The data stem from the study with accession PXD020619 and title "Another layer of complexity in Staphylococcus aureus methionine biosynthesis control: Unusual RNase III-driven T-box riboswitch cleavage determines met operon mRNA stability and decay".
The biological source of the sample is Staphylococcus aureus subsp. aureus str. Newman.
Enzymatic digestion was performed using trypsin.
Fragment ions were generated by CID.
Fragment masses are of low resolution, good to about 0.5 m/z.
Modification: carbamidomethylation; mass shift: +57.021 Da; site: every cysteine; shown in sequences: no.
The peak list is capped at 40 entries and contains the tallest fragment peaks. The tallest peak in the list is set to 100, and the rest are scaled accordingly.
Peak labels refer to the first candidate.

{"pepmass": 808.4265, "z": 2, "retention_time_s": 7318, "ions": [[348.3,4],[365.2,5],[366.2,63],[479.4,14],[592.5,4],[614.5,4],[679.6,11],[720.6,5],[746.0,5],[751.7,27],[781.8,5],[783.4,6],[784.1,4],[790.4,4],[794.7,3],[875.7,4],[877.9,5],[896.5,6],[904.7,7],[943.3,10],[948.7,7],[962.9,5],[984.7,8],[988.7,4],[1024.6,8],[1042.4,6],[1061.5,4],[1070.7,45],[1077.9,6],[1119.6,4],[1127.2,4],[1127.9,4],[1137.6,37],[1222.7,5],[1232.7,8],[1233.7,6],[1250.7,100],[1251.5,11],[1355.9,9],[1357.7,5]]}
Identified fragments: {"y3": 366.2, "y4": 479.4, "y5": 592.5, "y6": 720.6, "y8": 948.7, "y11": 1355.9, "y12^2+": 751.7, "b6": 783.4, "b7": 896.5, "b8": 1024.6, "b9": 1137.6, "b10": 1250.7, "b9-H2O": 1119.6, "b10-H2O": 1232.7, "b10 isotope": 1251.5}
Peptide: IFDYEDIQLIPNK[Label:13C(6)15N(2)]
Match probability: 99%
Also possible: none found
Elemental formula: C69[13C]6H114N14[15N]2O23
Calculated monoisotopic mass: 1614.8385 Da
Explained intensity: 64%
Protein: GMP reductase (guaC, A6QGN9)
Location: 3-15
Protein's organism: Staphylococcus aureus